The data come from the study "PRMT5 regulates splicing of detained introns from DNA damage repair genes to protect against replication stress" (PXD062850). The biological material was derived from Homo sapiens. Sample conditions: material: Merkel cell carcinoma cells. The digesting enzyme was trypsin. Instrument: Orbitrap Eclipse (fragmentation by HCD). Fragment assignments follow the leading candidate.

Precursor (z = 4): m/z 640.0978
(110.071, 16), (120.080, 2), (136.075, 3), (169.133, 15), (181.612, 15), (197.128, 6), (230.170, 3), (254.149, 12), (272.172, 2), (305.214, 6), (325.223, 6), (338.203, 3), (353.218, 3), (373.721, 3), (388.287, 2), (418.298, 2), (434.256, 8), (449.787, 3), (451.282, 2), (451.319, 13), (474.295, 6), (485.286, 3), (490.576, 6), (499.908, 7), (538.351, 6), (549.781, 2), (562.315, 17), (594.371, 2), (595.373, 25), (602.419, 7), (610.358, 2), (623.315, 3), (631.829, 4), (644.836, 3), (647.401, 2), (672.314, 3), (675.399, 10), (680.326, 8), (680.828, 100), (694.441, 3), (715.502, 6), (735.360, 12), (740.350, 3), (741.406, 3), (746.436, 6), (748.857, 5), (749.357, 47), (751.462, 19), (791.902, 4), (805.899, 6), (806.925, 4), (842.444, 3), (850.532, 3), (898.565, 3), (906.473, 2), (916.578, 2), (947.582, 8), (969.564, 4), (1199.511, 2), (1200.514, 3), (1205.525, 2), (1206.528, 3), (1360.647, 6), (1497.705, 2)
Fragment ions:
- immonium H, 110.07
- immonium F, 120.08
- internal-PV-CO, 169.13
- internal-PV, 197.13
- internal-PVG, 254.15
- intact tag, 305.21
- internal-PVGV, 353.22
- b1, 434.26
- y1, 451.32
- y7^2, 474.30
- y2, 538.35
- b2, 562.32
- y3, 595.37
- a3, 647.40
- b3, 675.40
- y4, 694.44
- b10-H2O^2, 740.35
- y11^2, 741.41
- b4, 746.44
- b10^2, 749.36
- y5, 751.46
- b11^2, 805.90
- y12^2, 806.93
- y13^2, 842.44
- y6, 850.53
- y14^2, 906.47
- y7, 947.58
- b9, 1360.65
- b10, 1497.71
Possible identities:
- [TMTpro]-EQLAQAMFDHIPVGVGSK[TMTpro], carrying a sodium ion in place of a proton (+21.982 Da) at an undetermined site (confidence 0.90)
Protein match: RNA-splicing ligase RtcB homolog (RTCB, Q9Y3I0)
Position in protein: 141-158
Species: Homo sapiens